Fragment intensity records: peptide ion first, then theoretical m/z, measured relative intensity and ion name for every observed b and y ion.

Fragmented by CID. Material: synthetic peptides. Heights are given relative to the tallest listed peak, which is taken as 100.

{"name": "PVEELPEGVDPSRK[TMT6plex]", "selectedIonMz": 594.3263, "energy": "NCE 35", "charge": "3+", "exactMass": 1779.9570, "mz_array": [197.128, 326.171, 358.734, 376.276, 416.248, 455.214, 494.293, 532.377, 558.814, 568.298, 607.341, 619.409, 663.883, 665.350, 716.462, 728.404, 792.925, 794.393, 842.459, 1065.510], "intensity_array": [4, 5, 23, 4, 2, 10, 9, 2, 5, 17, 96, 1, 25, 4, 7, 24, 100, 19, 13, 3], "label": ["b2", "b3", "y4++", "y1", "y5++", "b4", "y7++", "y2", "y8++", "b5", "y9++", "y3", "y10++", "b6", "y4", "y11++", "y12++", "b7", "y13++", "b10"]}

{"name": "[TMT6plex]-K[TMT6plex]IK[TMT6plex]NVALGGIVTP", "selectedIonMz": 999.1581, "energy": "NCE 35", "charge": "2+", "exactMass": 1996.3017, "mz_array": [587.428, 671.463, 700.512, 728.005, 756.516, 785.026, 841.568, 891.103, 941.626, 1270.881, 1341.918, 1455.003], "intensity_array": [1, 8, 1, 11, 4, 27, 50, 49, 100, 2, 2, 2], "label": ["b1", "b6++", "b2", "b7++", "b8++", "b9++", "b10++", "b11++", "b12++", "b5", "b6", "b7"]}

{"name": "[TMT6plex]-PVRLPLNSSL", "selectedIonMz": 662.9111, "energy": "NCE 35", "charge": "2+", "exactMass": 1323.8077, "mz_array": [219.134, 306.166, 396.768, 420.209, 426.291, 453.310, 510.332, 533.293, 553.848, 582.393, 597.364, 630.346, 695.477, 743.430, 792.529, 899.531, 905.613, 998.599, 1019.656, 1106.688, 1193.720], "intensity_array": [2, 1, 4, 2, 7, 9, 37, 3, 38, 38, 100, 64, 17, 9, 1, 11, 12, 5, 13, 7, 2], "label": ["y2", "y3", "b5++", "y4", "b2", "b6++", "b7++", "y5", "b8++", "b3", "b9++", "y6", "b4", "y7", "b5", "y8", "b6", "y9", "b7", "b8", "b9"]}

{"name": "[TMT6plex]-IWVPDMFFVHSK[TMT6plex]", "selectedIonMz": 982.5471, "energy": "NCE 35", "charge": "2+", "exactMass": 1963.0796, "mz_array": [343.254, 376.276, 463.308, 529.334, 562.810, 600.367, 628.402, 668.850, 699.435, 718.384, 725.455, 751.397, 794.913, 811.424, 840.482, 846.503, 971.522, 993.572, 1118.591, 1124.612, 1239.639, 1265.659, 1336.692, 1364.727, 1435.760, 1501.786, 1588.818, 1621.840], "intensity_array": [19, 6, 12, 39, 1, 26, 50, 4, 8, 2, 2, 1, 2, 6, 26, 19, 2, 4, 5, 33, 4, 6, 100, 10, 13, 5, 2, 18], "label": ["b1", "y1", "y2", "b2", "y7++", "y3", "b3", "y9++", "y4", "y10++", "b4", "b10++", "b11++", "y11++", "b5", "y5", "b6", "y6", "b7", "y7", "y8", "b8", "y9", "b9", "y10", "b10", "b11", "y11"]}

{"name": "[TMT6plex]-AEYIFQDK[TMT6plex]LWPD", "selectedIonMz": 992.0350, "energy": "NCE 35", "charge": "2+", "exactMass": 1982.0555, "mz_array": [430.250, 565.806, 593.313, 706.397, 727.408, 783.950, 841.935, 853.466, 876.990, 887.519, 925.516, 1096.551, 1130.604, 1277.673, 1553.820, 1566.893], "intensity_array": [4, 1, 4, 5, 18, 44, 1, 3, 100, 10, 4, 14, 1, 3, 1, 2], "label": ["b2", "y7++", "b3", "b4", "b8++", "b9++", "y11++", "b5", "b10++", "y5", "b11++", "b7", "y7", "y8", "y10", "b9"]}